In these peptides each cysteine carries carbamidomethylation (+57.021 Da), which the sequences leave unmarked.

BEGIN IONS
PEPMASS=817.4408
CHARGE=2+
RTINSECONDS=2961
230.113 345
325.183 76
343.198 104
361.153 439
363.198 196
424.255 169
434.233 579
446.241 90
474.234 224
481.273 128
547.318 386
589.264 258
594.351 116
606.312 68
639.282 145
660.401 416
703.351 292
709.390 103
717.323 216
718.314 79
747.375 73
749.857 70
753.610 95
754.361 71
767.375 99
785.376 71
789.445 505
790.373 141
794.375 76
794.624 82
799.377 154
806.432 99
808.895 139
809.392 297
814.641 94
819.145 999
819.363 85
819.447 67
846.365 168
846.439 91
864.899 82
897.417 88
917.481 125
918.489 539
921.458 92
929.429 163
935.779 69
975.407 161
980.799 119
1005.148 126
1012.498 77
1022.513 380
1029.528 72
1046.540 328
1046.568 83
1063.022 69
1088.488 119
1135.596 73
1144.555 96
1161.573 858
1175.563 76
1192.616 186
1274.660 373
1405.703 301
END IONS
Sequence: GALTVGITN(deam)TVGSSISR 0.90
Modified residues: deamidation on N9
Chemical formula: C68H120N20O26
Monoisotopic mass: 1632.8683 Da
Precursor error: -0.7 ppm
Backbone bonds with an ion: 7 of 16
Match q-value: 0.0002
Protein: Glutamine--fructose-6-phosphate aminotransferase [isomerizing] 1 (GFPT1, Q06210)
Location: 458-474
Matched peaks: 606.312 y6, 806.432 y8, 921.458 y9, 1022.513 y10, 1135.596 y11, 1192.616 y12, 343.198 b4, 1274.660 y13-NH3, 325.183 b4-H2O, 424.255 b5-H2O, 481.273 b6-H2O, 594.351 b7-H2O

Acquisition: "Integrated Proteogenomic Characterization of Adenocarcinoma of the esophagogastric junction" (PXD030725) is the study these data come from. The sample is from Homo sapiens. Proteomic and phosphoproteomic profiling of esophagogastric junction adenocarcinoma tumors and paired normal adjacent tissues from patients. The design supports tumor versus normal adjacent tissue comparisons and comparison of proteomic subtypes among tumors. The sample: material: esophagogastric junction tissue. Digestion was done with trypsin. Instrument of acquisition: autoflex.